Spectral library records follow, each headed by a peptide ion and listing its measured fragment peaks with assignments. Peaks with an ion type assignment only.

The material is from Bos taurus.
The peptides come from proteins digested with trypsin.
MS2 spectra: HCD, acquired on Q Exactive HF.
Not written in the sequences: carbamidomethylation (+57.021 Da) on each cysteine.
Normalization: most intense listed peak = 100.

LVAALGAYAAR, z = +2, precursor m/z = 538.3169
175.12 33 y1
185.16 100 a2
213.16 58 b2
242.15 13 int. VAA
256.16 11 int. AAL
284.20 30 b3
327.24 11 a4
355.23 17 b4
480.26 9 y4
551.29 11 y5
608.32 90 y6
721.40 39 y7
792.44 29 y8
863.47 98 y9
Probability: 99%

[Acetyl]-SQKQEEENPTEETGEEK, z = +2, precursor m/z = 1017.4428
147.11 42 y1
240.10 72 b2-18
276.15 39 y2
386.20 34 b3
514.26 51 b4
563.27 96 y5
643.30 49 b5
692.31 79 y6
1015.43 38 b8
1019.45 100 y9
1133.48 47 y10
Probability: 99%

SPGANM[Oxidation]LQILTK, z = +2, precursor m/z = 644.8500
147.11 100 y1
157.10 58 a2
185.09 26 b2
226.12 26 int. PGA
230.15 16 y2-18
242.11 24 b3
248.16 58 y2
361.25 33 y3
474.33 28 y4
715.48 17 y6
Probability: 99%